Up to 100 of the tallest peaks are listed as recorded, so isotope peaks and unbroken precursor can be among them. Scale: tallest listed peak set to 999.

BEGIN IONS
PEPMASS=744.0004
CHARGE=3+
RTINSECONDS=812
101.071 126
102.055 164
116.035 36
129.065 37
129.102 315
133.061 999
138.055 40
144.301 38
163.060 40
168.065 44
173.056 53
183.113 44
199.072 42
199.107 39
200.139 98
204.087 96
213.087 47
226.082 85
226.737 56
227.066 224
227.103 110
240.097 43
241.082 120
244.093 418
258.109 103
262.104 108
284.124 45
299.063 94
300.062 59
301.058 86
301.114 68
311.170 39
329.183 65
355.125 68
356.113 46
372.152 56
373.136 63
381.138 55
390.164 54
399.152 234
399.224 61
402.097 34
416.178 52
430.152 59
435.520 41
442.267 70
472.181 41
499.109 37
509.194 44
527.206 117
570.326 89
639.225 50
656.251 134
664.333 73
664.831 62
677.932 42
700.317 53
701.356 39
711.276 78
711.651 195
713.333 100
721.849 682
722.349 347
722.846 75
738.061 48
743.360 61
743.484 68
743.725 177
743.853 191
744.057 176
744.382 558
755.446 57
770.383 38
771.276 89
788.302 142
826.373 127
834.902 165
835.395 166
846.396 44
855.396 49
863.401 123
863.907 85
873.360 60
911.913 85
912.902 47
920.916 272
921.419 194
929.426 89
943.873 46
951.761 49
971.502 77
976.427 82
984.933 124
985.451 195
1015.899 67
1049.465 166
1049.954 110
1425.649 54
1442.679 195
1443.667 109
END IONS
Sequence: AKELQGKTDNQNDPEGDQEN - 99%
PTMs: none
Molecular formula: C88H140N28O40
Monoisotopic mass: 2228.9782 Da
Bonds covered: 14 of 19
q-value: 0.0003
Protein: G-protein coupled receptor-associated sorting protein 1 (GPRASP1, Q5JY77)
Protein positions: 1376-1395
Neutral mass: 2228.979 Da
Interpreted peaks: 101.071 = immonium Q, 102.055 = immonium E, 116.035 = y1-17, 133.061 = y1, 173.056 = internal GD, 183.113 = b2-17, 199.107 = internal PE-28, 200.139 = b2, 213.087 = internal DP, 227.103 = internal PE, 240.097 = internal QE-18, 244.093 = y2-18, 258.109 = internal QE, 262.104 = y2, 284.124 = internal PEG, 301.114 = internal GDQ, 311.170 = b3-18, 329.183 = b3, 372.152 = y3-18, 373.136 = y3-17, 390.164 = y3, 399.152 = internal DPEG, 442.267 = b4, 472.181 = internal DNQN, 527.206 = internal PEGDQ, 570.326 = b5, 656.251 = internal PEGDQE, 664.333 = b12^2, 664.831 = b12^2 M+1, 713.333 = b13-17^2, 721.849 = b13^2, 722.349 = b13^2 M+1, 722.846 = b13^2 M+2, 755.446 = b7, 770.383 = b14^2, 771.276 = y7-17, 788.302 = y7, 826.373 = b15-17^2, 834.902 = b15^2, 863.401 = b16^2, 863.907 = b16^2 M+1, 911.913 = b17-18^2, 920.916 = b17^2, 921.419 = b17^2 M+1, 971.502 = b9, 976.427 = b18-17^2, 984.933 = b18^2, 1049.465 = b19^2, 1425.649 = b13-17, 1442.679 = b13

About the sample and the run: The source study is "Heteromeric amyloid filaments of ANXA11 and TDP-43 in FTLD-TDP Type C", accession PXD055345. The sample comes from Homo sapiens. The sample: material: prefrontal cortex, sarkosyl-insoluble filament extract; clinical group: FTLD-TDP type C; extract: sarkosyl-insoluble, chymotrypsin digest; fraction: 1. enzyme=chymotrypsin. Instrument: Q Exactive Plus; fragmentation: HCD.